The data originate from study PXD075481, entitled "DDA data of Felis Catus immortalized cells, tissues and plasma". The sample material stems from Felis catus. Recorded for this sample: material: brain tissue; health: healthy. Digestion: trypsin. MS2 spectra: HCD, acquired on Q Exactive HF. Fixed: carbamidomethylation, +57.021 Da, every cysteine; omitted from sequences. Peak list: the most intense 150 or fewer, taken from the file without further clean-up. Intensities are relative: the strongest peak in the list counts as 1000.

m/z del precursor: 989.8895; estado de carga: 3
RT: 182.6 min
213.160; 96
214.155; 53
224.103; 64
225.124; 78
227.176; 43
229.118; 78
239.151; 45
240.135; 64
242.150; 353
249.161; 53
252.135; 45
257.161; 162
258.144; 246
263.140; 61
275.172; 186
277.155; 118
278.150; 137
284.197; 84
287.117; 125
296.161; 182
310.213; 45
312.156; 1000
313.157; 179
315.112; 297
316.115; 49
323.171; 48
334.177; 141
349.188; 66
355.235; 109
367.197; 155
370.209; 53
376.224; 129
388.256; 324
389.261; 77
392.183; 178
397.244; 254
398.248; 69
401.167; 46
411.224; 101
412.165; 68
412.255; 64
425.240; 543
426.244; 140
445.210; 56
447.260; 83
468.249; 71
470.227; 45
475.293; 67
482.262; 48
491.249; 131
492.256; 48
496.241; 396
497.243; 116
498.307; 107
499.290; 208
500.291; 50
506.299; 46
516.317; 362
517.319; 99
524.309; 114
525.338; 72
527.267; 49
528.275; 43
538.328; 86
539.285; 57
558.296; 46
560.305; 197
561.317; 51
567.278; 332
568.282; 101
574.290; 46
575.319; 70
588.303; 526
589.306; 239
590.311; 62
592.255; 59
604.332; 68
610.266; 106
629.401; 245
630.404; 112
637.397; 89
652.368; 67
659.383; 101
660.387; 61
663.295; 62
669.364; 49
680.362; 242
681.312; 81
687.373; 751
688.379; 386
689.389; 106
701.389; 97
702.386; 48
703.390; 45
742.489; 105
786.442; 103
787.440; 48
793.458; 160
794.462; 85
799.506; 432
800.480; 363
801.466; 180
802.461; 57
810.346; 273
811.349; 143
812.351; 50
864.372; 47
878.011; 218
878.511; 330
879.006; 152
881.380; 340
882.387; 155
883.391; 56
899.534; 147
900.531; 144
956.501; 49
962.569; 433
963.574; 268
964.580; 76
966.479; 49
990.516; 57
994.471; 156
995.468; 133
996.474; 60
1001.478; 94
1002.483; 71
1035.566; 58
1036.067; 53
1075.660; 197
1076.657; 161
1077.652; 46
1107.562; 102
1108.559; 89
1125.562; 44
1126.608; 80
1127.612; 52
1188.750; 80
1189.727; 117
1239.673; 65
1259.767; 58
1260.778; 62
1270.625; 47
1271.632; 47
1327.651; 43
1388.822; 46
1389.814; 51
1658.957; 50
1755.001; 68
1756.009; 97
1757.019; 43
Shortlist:
  IVPVDIYVPGCPPTAEALLYGILQLQK 98%
Error: +9.3 ppm | Backbone bonds with an ion: 17 of 26 | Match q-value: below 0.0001 | Organism: Felis catus | Stretches of unproven order: I1-V2, V4-D5, Y7-V8, P9-C11, P12-A15, Q26-K27
Interpreted peaks:
| m/z | ion |
|---|---|
| 275.172 | y2 |
| 388.256 | y3 |
| 516.317 | y4 |
| 629.401 | y5 |
| 742.489 | y6 |
| 799.506 | y7 |
| 962.569 | y8 |
| 1075.660 | y9 |
| 538.328 | y9^2+ |
| 1188.750 | y10 |
| 1259.767 | y11 |
| 1388.822 | y12 |
| 1755.001 | y16 |
| 878.011 | y16^2+ |
| 213.160 | b2 |
| 310.213 | b3 |
| 524.309 | b5 |
| 637.397 | b6 |
| 899.534 | b8 |
| 257.161 | y2-H2O |
| 258.144 | y2-NH3 |
| 498.307 | y4-H2O |
| 499.290 | y4-NH3 |
| 506.299 | b5-H2O |
| 278.150 | int PPT-H2O |
| 284.197 | int GIL |
| 296.161 | int PPT |
| 312.156 | int PVD |
| 315.112 | int PGC |
| 334.177 | int LYG |
| 355.235 | int ILQ |
| 367.197 | int PPTA |
| 370.209 | int QLQ |
| 376.224 | int IYV |
| 392.183 | int DIY |
| 411.224 | int VPVD |
| 412.165 | int PGCP |
| 412.255 | int GILQ |
| 425.240 | int PVDI |
| 447.260 | int LLYG |
| 470.227 | int PTAEA |
| 491.249 | int VDIY |
| 496.241 | int PPTAE |
| 567.278 | int PPTAEA |
| 588.303 | int PVDIY |
| 610.266 | int PGCPPT |
| 687.373 | int PVDIYV |
| 313.157 | int PVD iso1 |
| 316.115 | int PGC iso1 |
| 389.261 | y3 iso1 |
| 426.244 | int PVDI iso1 |
| 492.256 | int VDIY iso1 |
| 497.243 | int PPTAE iso1 |
| 500.291 | y4-NH3 iso1 |
| 517.319 | y4 iso1 |
| 568.282 | int PPTAEA iso1 |
| 589.306 | int PVDIY iso1 |
| 590.311 | int PVDIY iso2 |
| 630.404 | y5 iso1 |
| 688.379 | int PVDIYV iso1 |
| 689.389 | int PVDIYV iso2 |
| 878.511 | y16^2+ iso1 |
| 879.006 | y16^2+ iso2 |
| 900.531 | b8 iso1 |
| 963.574 | y8 iso1 |
| 964.580 | y8 iso2 |
| 1076.657 | y9 iso1 |
| 1077.652 | y9 iso2 |
| 1260.778 | y11 iso1 |
| 1389.814 | y12 iso1 |
| 1756.009 | y16 iso1 |
| 1757.019 | y16 iso2 |